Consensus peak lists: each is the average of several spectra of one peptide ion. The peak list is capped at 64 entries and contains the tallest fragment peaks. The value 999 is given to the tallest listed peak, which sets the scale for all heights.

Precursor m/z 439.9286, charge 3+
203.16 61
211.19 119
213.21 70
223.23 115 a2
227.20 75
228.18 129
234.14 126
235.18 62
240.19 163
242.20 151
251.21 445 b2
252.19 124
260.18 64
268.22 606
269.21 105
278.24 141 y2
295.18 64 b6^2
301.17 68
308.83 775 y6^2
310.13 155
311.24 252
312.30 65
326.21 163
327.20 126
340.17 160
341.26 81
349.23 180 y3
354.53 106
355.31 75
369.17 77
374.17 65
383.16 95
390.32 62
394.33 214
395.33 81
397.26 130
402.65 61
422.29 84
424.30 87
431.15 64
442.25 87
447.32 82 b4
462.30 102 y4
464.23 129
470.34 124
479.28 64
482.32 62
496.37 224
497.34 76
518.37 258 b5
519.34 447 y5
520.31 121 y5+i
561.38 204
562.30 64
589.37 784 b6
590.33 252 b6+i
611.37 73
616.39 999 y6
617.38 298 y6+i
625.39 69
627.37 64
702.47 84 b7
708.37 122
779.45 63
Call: LHPVAALPGLAMK
Estimated confidence: 99%
Modifications: none | Chemical formula: C61H104N16O14S | Share of listed intensity explained: 48% | Cleavages seen: 9 of 12 | Protein: HTH-type transcriptional regulator TreR (treR, P36673) | Stretches of unproven order: L1-H2, P3-V4, M12-K13

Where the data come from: Sample organism: Escherichia coli. Which fragmentation method? HCD. Fragment masses are of low resolution, good to about 0.5 m/z.